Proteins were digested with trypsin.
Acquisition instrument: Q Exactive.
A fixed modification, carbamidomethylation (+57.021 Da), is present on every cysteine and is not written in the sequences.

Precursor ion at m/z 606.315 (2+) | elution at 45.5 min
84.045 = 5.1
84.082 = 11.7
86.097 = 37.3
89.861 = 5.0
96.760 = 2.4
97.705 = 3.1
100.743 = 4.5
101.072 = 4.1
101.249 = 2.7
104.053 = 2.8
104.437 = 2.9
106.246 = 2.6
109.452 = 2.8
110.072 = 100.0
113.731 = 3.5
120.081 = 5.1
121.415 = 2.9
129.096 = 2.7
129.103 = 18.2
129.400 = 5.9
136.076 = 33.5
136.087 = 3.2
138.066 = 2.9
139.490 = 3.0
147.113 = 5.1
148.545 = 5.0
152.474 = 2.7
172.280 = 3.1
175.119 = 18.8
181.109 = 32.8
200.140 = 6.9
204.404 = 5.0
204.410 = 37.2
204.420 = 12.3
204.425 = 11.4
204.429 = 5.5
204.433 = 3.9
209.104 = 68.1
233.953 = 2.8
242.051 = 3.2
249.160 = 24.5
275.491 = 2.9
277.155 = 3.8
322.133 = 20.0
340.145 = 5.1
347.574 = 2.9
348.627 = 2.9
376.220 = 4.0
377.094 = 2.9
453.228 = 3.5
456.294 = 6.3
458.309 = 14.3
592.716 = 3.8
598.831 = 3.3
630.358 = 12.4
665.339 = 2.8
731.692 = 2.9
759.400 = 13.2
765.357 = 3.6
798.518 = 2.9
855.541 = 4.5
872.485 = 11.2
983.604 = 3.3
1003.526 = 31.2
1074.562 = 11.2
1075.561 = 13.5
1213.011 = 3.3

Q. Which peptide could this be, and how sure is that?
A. HAMIEGDVIAR (confidence 0.99)

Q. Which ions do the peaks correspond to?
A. imm(E-H2O) (84.045) | imm(L/I) (86.097) | imm(M) (104.053) | imm(H) (110.072) | y(1) (175.119) | a(2) (181.109) | b(2) (209.104) | b(3)-H2O (322.133) | b(3) (340.145) | b(4) (453.228) | y(4) (458.309) | y(6) (630.358) | y(7) (759.400) | y(8) (872.485) | y(9) (1003.526) | y(10) (1074.562) | y(10)+i (1075.561)

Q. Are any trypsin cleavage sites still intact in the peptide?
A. It has none.

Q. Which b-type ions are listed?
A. b2, b3 and b4.

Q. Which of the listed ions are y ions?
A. y1, y4, y6, y7, y8, y9 and y10.